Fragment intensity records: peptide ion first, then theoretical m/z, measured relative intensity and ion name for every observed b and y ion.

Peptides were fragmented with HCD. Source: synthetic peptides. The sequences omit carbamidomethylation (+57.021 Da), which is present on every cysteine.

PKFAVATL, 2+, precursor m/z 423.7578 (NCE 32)
132.102, Intensität 939 <y1>
226.155, Intensität 400 <b2>
233.150, Intensität 999 <y2>
358.211, Intensität 50 <b7^2+>
373.223, Intensität 180 <b3>
444.261, Intensität 300 <b4>
543.329, Intensität 270 <b5>
614.366, Intensität 370 <b6>
715.414, Intensität 170 <b7>
749.456, Intensität 30 <y7>

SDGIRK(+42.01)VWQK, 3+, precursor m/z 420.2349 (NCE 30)
147.113, Intensität 260 <y1>
203.066, Intensität 180 <b2>
260.088, Intensität 30 <b3>
275.171, Intensität 70 <y2>
443.767, Intensität 110 <y6^2+>
461.251, Intensität 130 <y3>
500.309, Intensität 70 <y7^2+>
528.819, Intensität 999 <y8^2+>
560.319, Intensität 20 <y4>
586.333, Intensität 420 <y9^2+>
730.425, Intensität 20 <y5>
798.447, Intensität 20 <b7>

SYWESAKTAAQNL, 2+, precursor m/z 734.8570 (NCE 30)
132.102, Intensität 250 <y1>
246.145, Intensität 999 <y2>
251.103, Intensität 782 <b2>
374.203, Intensität 183 <y3>
437.182, Intensität 566 <b3>
445.241, Intensität 100 <y4>
566.225, Intensität 516 <b4>
617.325, Intensität 117 <y6>
653.257, Intensität 100 <b5>
724.294, Intensität 150 <b6>
745.420, Intensität 350 <y7>
816.457, Intensität 283 <y8>
903.489, Intensität 782 <y9>
953.436, Intensität 216 <b8>
1024.473, Intensität 283 <b9>
1032.532, Intensität 566 <y10>
1095.510, Intensität 200 <b10>
1218.611, Intensität 250 <y11>
1223.569, Intensität 183 <b11>

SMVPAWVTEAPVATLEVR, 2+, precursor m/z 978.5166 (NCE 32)
175.119, Intensität 70 <y1>
219.080, Intensität 330 <b2>
274.187, Intensität 140 <y2>
318.148, Intensität 100 <b3>
403.230, Intensität 20 <y3>
415.201, Intensität 30 <b4>
486.238, Intensität 50 <b5>
516.314, Intensität 30 <y4>
617.362, Intensität 50 <y5>
672.317, Intensität 100 <b6>
688.399, Intensität 70 <y6>
771.386, Intensität 50 <b7>
787.467, Intensität 20 <y7>
819.946, Intensität 70 <y15^2+>
869.480, Intensität 20 <y16^2+>
884.520, Intensität 899 <y8>
955.557, Intensität 480 <y9>
1084.600, Intensität 300 <y10>
1185.647, Intensität 999 <y11>
1284.716, Intensität 539 <y12>
1470.795, Intensität 200 <y13>
1541.832, Intensität 80 <y14>
1638.885, Intensität 240 <y15>

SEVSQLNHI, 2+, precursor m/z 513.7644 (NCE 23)
132.102, Intensität 20 <y1>
217.082, Intensität 999 <b2>
269.161, Intensität 50 <y2>
316.150, Intensität 250 <b3>
356.193, Intensität 30 <y6^2+>
383.204, Intensität 120 <y3>
403.182, Intensität 70 <b4>
405.727, Intensität 250 <y7^2+>
448.217, Intensität 20 <b8^2+>
496.288, Intensität 180 <y4>
531.241, Intensität 30 <b5>
624.346, Intensität 120 <y5>
644.325, Intensität 30 <b6>
711.378, Intensität 899 <y6>
810.447, Intensität 829 <y7>
895.427, Intensität 20 <b8>

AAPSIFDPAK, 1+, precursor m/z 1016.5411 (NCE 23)
315.203, Intensität 829 <y3>
430.230, Intensität 370 <y4>
440.250, Intensität 140 <b5>
577.298, Intensität 330 <y5>
587.319, Intensität 90 <b6>
702.346, Intensität 849 <b7>
799.398, Intensität 70 <b8>
870.436, Intensität 230 <b9>
874.467, Intensität 999 <y8>

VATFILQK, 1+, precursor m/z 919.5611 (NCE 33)
147.113, Intensität 154 <y1>
171.113, Intensität 132 <b2>
272.160, Intensität 648 <b3>
275.171, Intensität 395 <y2>
388.255, Intensität 999 <y3>
419.229, Intensität 746 <b4>
501.340, Intensität 406 <y4>
532.313, Intensität 758 <b5>
645.397, Intensität 209 <b6>
648.408, Intensität 220 <y5>
749.456, Intensität 230 <y6>
773.456, Intensität 55 <b7>
820.493, Intensität 66 <y7>

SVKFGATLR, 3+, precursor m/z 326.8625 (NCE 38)
158.105, Intensität 10 <b3^2+>
175.119, Intensität 999 <y1>
187.108, Intensität 70 <b2>
288.203, Intensität 609 <y2>
315.203, Intensität 10 <b3>
389.251, Intensität 559 <y3>
460.288, Intensität 120 <y4>
462.271, Intensität 50 <b4>
517.309, Intensität 639 <y5>
519.293, Intensität 70 <b5>
664.378, Intensität 809 <y6>
792.473, Intensität 20 <y7>

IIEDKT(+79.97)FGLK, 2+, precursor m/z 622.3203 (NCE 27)
147.113, Intensität 240 <y1>
227.175, Intensität 729 <b2>
260.197, Intensität 80 <y2>
317.218, Intensität 100 <y3>
356.218, Intensität 100 <b3>
444.715, Intensität 60 <y7^2+>
464.287, Intensität 260 <y4>
471.245, Intensität 100 <b4>
509.236, Intensität 320 <y8^2+>
565.778, Intensität 779 <y9^2+>
599.340, Intensität 120 <b5>
645.301, Intensität 70 <y5>
773.396, Intensität 180 <y6>
780.354, Intensität 50 <b6>
888.423, Intensität 320 <y7>
984.444, Intensität 40 <b8>
1017.465, Intensität 999 <y8>
1130.549, Intensität 150 <y9>

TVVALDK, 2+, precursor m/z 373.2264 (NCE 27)
147.113, Intensität 70 <y1>
201.123, Intensität 330 <b2>
262.140, Intensität 270 <y2>
300.192, Intensität 20 <b3>
375.224, Intensität 200 <y3>
446.261, Intensität 270 <y4>
545.329, Intensität 999 <y5>
644.398, Intensität 70 <y6>

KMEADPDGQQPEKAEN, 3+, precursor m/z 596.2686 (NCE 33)
133.061, Intensität 410 <y1>
260.143, Intensität 60 <b2>
262.103, Intensität 20 <y2>
333.140, Intensität 20 <y3>
336.655, Intensität 40 <b6^2+>
344.169, Intensität 480 <y6^2+>
389.185, Intensität 120 <b3>
394.168, Intensität 70 <b7^2+>
422.679, Intensität 90 <b8^2+>
460.222, Intensität 140 <b4>
461.235, Intensität 180 <y4>
486.708, Intensität 60 <b9^2+>
550.737, Intensität 70 <b10^2+>
575.249, Intensität 819 <b5>
590.278, Intensität 90 <y5>
606.778, Intensität 20 <y11^2+>
672.302, Intensität 30 <b6>
687.331, Intensität 999 <y6>
763.351, Intensität 30 <b14^2+>
787.329, Intensität 290 <b7>
815.389, Intensität 40 <y7>
844.351, Intensität 130 <b8>
972.409, Intensität 170 <b9>
1100.468, Intensität 60 <b10>